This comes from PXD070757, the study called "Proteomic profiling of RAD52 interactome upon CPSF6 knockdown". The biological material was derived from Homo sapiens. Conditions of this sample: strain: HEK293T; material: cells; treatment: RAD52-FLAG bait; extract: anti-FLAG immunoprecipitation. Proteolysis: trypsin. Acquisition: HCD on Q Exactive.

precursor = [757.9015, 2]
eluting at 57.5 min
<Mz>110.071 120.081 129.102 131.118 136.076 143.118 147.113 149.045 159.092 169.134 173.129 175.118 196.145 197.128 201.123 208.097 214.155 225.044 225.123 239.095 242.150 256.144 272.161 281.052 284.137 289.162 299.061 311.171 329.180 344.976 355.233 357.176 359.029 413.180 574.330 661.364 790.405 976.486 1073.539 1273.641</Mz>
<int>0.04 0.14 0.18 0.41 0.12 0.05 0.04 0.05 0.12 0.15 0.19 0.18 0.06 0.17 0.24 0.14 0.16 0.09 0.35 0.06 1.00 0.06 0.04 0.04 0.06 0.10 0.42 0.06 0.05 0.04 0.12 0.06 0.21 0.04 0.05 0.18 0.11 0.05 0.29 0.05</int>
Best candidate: LQLSPWESSVVNR [0.99]
Mods: none
Molecular formula: C67H107N19O21
Calculated monoisotopic mass: 1513.7889 Da
Precursor mass error: -0.3 ppm
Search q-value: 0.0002
Protein match: Ensconsin (MAP7, Q14244)
Protein positions: 216-228
Species: Homo sapiens
Precursor neutral mass: 1513.788 Da
Peak assignments:
- 242.150: b2+
- 225.123: b2-NH3+
- 1073.539: y9+
- 201.123: int(LS)
- 173.129: int(LS-CO)
- 661.364: y6+
- 175.118: y1+
- 214.155: a2+
- 159.092: imm. W
- 355.233: b3+
- 790.405: y7+
- 289.162: y2+
- 284.137: int(PW)
- 256.144: int(PW-CO)
- 311.171: int(QLS-H2O)
- 329.180: int(QLS)
- 1273.641: y11+
- 574.330: y5+
- 976.486: y8+
- 413.180: int(PWE)